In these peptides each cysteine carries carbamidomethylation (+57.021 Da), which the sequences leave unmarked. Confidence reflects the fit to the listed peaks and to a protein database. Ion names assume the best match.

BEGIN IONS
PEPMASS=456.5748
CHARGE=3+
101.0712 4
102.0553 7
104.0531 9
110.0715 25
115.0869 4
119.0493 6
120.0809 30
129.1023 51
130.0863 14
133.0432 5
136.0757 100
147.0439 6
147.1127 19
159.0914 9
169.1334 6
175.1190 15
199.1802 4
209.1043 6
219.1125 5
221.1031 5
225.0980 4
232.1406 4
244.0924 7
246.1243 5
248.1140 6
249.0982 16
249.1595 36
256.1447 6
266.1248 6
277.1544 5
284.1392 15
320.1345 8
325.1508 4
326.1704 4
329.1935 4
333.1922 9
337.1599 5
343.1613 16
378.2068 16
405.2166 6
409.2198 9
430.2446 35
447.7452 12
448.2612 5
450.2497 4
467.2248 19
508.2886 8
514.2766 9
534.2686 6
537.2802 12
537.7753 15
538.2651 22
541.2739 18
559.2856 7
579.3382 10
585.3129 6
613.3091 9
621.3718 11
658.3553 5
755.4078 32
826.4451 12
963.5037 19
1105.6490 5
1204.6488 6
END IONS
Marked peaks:
101.0712	immonium Q
102.0553	immonium E
110.0715	immonium H
129.1023	y1-18
130.0863	y1-17
136.0757	immonium Y
147.1127	y1
159.0914	immonium W
209.1043	int HA
249.1595	a2
256.1447	int PW-28
266.1248	int QH
277.1544	b2
284.1392	int PW
326.1704	int PVE
333.1922	y2
337.1599	int QHA
378.2068	y6(2+)
405.2166	b3
430.2446	y3
537.2802	y9-18(2+)
537.7753	y9-17(2+)
541.2739	y4-18
559.2856	y4
585.3129	a5
613.3091	b5
658.3553	y5
755.4078	y6
826.4451	y7
963.5037	y8
1204.6488	y10
First choice: YIQHAPVEPWK
Confidence in the match: firm, 99%
Close rivals: none found
Mass error: -0.6 ppm
Intensity explained: 64%
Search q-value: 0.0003
Protein match: 6-phosphofructo-2-kinase domain-containing protein (NEMVEDRAFT_v1g172607, A7SNT5)
Position in protein: 345-355
Order not shown by the fragments: none

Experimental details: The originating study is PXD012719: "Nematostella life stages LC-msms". Derived from Nematostella vectensis. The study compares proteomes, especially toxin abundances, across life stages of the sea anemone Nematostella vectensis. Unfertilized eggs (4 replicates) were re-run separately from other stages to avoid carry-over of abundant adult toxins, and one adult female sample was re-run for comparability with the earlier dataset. The peptides result from digestion with trypsin. Instrument of acquisition: Q Exactive. Charge deconvolution was applied to those fragments whose charge was readable.